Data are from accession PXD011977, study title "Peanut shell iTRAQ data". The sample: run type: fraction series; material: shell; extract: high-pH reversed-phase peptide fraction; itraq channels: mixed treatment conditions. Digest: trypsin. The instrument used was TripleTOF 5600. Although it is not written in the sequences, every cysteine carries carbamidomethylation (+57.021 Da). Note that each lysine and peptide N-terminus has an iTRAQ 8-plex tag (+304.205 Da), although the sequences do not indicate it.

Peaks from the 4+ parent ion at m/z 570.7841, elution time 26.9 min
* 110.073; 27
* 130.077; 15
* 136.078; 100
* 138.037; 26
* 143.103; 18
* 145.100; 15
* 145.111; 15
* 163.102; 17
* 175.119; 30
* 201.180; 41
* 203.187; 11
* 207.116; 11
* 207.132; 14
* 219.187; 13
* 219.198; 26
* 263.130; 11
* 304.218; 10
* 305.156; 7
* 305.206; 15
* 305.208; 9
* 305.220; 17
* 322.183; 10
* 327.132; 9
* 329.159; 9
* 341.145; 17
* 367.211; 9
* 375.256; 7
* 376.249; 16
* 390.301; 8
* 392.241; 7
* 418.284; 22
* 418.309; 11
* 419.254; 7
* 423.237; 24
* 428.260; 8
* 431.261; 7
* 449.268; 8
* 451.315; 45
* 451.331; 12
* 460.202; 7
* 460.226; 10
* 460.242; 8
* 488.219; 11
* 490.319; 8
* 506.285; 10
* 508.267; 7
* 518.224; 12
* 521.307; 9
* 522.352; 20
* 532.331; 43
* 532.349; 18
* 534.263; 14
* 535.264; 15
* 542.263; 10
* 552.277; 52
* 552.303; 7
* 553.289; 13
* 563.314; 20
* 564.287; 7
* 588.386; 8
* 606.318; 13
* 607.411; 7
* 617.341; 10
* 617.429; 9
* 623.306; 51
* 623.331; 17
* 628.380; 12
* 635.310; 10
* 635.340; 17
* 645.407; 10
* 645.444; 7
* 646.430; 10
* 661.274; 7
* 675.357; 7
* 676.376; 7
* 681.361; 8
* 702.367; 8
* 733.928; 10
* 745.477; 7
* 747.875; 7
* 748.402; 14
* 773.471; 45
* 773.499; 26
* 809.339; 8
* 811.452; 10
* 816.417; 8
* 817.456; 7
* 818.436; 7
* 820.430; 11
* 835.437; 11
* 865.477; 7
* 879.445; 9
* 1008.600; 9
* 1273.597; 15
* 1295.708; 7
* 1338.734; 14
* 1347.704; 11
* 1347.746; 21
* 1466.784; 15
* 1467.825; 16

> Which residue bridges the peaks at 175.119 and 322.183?
Spacing 147.064 -> phenylalanine (F), residue mass 147.068.

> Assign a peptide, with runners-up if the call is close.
{"LNLQPHPEGGFYAETFR": 0.99}

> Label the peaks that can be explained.
136.078 imm(Y), 552.277 y4, 623.306 y5, 773.471 b4, 532.331 b2, 175.119 y1, 110.073 imm(H), 423.237 y3, 1347.746 b10, 341.145 int PEGG, 1273.597 y11, 534.263 y4-H2O, 820.430 b12-H2O^2+, 322.183 y2, 617.341 b8^2+, 460.226 int QPHP, 645.407 b3, 617.429 a3, 305.208 whole tag, 390.301 a1, 745.477 a4, 305.156 y2-NH3

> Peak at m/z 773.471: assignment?
The peak at m/z 773.471 belongs to b4, i.e. the first 4 residues (LNLQ), charge 1+.

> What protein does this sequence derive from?
DUF985 domain-containing protein (Ahy_A01g001727, A0A445EP73), residues 12 to 28.

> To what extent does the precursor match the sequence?
theoretical_mz=570.7983; error=-24.9 ppm.